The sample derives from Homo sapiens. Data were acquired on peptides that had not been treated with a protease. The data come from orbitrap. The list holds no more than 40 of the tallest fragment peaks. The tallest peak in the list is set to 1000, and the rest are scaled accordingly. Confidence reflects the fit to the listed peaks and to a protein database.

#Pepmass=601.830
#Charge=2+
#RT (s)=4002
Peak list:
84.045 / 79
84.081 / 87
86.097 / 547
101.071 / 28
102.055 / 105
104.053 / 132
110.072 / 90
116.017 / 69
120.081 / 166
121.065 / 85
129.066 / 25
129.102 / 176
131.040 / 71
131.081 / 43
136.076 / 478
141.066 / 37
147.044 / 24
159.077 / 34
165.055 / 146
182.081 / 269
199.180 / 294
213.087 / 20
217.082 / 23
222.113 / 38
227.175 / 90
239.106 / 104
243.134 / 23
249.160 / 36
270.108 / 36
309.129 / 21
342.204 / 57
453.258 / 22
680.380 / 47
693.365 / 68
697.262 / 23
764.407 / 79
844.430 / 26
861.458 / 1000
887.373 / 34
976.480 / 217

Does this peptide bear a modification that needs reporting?
Modifications to report: none.

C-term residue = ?
Residue: tyrosine (Y).

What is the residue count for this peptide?
Length: 10 residues.

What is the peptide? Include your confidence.
1. LLDPAQRNLY [0.99]

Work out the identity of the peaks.
861.458  y7
86.097  immonium L/I
136.076  immonium Y
199.180  a2
182.081  y1
976.480  y8
227.175  b2
84.045  immonium Q-17
764.407  y6
693.365  y5
342.204  b3
680.380  internal PAQRNL
101.071  immonium Q
844.430  y7-17
453.258  internal PAQR
213.087  internal DP